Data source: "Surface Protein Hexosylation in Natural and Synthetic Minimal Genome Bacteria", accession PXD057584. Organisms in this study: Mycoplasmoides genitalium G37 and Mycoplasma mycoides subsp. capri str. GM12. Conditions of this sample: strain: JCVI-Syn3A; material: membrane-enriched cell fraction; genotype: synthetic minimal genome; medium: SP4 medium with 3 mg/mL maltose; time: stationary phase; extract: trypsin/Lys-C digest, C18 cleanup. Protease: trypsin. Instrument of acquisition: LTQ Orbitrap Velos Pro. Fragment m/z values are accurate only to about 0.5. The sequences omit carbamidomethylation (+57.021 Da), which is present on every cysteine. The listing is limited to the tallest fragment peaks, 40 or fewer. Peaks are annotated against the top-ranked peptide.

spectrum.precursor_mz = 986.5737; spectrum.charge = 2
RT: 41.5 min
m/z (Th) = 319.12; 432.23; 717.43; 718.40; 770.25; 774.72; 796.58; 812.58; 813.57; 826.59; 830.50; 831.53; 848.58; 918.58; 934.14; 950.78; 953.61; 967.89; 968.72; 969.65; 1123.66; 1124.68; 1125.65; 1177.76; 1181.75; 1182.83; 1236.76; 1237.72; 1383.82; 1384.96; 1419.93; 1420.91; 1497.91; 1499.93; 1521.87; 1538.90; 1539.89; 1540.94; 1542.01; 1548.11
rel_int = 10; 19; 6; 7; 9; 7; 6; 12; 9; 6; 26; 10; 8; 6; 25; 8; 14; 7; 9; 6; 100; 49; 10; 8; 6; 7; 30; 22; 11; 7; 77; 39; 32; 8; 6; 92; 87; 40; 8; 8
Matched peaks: 830.50: y8; 1419.93: y13; 774.72: y14²⁺ +K; 812.58: y8-H2O; 1497.91: b14-NH3; 831.53: y8+i; 1420.91: y13+i
First choice: VLLVKPLTFMNNSGLAVR, probability 60%